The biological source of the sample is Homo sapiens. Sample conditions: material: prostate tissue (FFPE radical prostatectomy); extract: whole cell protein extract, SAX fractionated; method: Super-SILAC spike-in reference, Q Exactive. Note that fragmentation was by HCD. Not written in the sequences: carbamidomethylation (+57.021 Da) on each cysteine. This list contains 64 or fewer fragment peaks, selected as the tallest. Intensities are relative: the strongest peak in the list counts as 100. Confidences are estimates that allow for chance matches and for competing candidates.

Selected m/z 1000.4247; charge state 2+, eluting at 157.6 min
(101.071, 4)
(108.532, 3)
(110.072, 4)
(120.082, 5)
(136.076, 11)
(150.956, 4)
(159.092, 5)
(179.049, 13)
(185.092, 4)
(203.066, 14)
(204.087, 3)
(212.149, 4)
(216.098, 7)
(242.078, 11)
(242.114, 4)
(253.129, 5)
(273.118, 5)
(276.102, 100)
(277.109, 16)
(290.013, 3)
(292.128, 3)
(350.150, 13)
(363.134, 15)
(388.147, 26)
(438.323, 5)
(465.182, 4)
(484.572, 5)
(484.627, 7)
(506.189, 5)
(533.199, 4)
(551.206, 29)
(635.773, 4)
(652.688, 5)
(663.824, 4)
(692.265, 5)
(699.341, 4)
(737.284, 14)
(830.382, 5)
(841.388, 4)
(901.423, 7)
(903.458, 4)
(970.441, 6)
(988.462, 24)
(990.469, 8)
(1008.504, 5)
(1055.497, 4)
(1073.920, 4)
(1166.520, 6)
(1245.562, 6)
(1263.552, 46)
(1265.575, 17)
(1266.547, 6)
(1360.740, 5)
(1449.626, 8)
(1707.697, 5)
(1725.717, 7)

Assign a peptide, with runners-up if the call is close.
1) DSGQYWPSIYHTMASPC - 0.99

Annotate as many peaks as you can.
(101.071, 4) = imm Q
(108.532, 3) = ?
(110.072, 4) = imm H
(120.082, 5) = ?
(136.076, 11) = imm Y
(150.956, 4) = ?
(159.092, 5) = imm W
(179.049, 13) = y1
(185.092, 4) = internal PS
(203.066, 14) = b2
(204.087, 3) = ?
(212.149, 4) = ?
(216.098, 7) = ?
(242.078, 11) = b3-H2O
(242.114, 4) = ?
(253.129, 5) = ?
(273.118, 5) = internal SGQ
(276.102, 100) = y2
(277.109, 16) = ?
(290.013, 3) = ?
(292.128, 3) = internal QY
(350.150, 13) = internal YW
(363.134, 15) = y3
(388.147, 26) = b4
(438.323, 5) = ?
(465.182, 4) = ?
(484.572, 5) = ?
(484.627, 7) = ?
(506.189, 5) = ?
(533.199, 4) = b5-H2O
(551.206, 29) = b5
(635.773, 4) = ?
(652.688, 5) = ?
(663.824, 4) = ?
(692.265, 5) = ?
(699.341, 4) = ?
(737.284, 14) = b6
(830.382, 5) = ?
(841.388, 4) = ?
(901.423, 7) = ?
(903.458, 4) = ?
(970.441, 6) = ?
(988.462, 24) = ?
(990.469, 8) = ?
(1008.504, 5) = ?
(1055.497, 4) = ?
(1073.920, 4) = ?
(1166.520, 6) = ?
(1245.562, 6) = ?
(1263.552, 46) = y11
(1265.575, 17) = ?
(1266.547, 6) = ?
(1360.740, 5) = ?
(1449.626, 8) = y12
(1707.697, 5) = ?
(1725.717, 7) = ?

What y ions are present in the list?
y1, y2, y3, y11 and y12.